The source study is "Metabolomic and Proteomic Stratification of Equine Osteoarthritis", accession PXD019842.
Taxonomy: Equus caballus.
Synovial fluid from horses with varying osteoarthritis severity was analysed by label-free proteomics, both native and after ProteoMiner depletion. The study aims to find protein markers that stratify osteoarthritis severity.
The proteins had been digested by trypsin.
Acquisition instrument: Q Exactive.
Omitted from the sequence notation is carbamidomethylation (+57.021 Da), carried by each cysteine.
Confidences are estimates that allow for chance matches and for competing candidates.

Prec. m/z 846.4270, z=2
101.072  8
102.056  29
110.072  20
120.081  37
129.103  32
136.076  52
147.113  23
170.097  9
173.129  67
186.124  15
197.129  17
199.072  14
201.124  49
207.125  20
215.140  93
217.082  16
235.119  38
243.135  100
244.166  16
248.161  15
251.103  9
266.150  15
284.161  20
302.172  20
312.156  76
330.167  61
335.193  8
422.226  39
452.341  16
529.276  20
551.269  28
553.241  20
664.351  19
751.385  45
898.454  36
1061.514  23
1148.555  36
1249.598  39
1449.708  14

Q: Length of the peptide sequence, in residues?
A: Its length is 15 residues.

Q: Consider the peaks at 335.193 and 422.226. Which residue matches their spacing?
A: It works out to 87.033, which fits serine (S) (residue mass 87.032).

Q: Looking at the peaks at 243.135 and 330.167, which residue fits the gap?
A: The residue matching the gap of 87.032 is serine (S), residue mass 87.032.

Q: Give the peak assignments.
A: 102.056 is immonium E, 120.081 is immonium F, 129.103 is y1-H2O, 136.076 is immonium Y, 147.113 is y1, 173.129 is int. SL-CO, 199.072 is int. ES-H2O, 201.124 is int. SL, 215.140 is a2, 217.082 is int. ES, 243.135 is b2, 248.161 is y2, 251.103 is int. SY, 302.172 is a3, 312.156 is b3-H2O, 330.167 is b3, 335.193 is y3, 422.226 is y4, 551.269 is y5, 664.351 is y6, 751.385 is y7, 898.454 is y8, 1061.514 is y9, 1148.555 is y10, 1249.598 is y11, 1449.708 is y13

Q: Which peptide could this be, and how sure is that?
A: LESLTSYFSIESSTK (very strong, 99%)

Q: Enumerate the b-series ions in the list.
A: b2 and b3.

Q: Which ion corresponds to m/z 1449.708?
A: The signal at m/z 1449.708 corresponds to y13, namely the last 13 residues (SLTSYFSIESSTK), charge 1+.

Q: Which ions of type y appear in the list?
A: y1, y2, y3, y4, y5, y6, y7, y8, y9, y10, y11 and y13.

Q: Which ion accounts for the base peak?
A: m/z 243.135, ion b2, the first 2 residues (LE), charge 1+.